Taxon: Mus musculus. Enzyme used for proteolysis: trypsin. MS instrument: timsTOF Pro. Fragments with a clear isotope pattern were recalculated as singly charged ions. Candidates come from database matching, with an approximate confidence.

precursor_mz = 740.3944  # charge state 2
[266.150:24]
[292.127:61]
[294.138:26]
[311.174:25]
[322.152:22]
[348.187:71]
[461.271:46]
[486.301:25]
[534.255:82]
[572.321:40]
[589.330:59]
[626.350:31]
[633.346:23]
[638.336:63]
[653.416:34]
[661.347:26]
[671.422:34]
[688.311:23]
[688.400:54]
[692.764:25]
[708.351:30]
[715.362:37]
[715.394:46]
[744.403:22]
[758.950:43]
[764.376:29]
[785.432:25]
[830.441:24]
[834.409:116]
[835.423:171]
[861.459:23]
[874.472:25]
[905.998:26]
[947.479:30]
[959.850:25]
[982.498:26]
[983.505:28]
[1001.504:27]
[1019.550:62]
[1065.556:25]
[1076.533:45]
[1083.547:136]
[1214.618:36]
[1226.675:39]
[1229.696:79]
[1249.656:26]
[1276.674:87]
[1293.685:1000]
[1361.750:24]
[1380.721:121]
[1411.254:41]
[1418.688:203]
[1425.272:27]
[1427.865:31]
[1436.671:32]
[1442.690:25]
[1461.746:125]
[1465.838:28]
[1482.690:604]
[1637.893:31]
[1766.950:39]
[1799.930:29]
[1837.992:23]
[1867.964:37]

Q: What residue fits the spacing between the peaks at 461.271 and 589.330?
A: Observed difference: 128.059. Matching residue: glutamine (Q). Residue mass: 128.059.

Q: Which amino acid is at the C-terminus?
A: It is lysine (K).

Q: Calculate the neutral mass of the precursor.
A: 1478.774 Da, i.e. (m/z − 1.00728) × 2.

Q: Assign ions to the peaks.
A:
y3 348.187
y4 461.271
y5 589.330
y6 688.400
y7 835.423
y8 982.498
y9 1083.547
y11 1293.685
y12 1380.721
y9-CH4SO 1019.550
y11-NH3 1276.674
y11-H2O++ 638.336
b3-H2O 266.150
b9-H2O 1001.504
y8 13C 983.505

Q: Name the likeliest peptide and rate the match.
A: VSPLTFM[+15.9949]VQLSNK (confidence 0.99)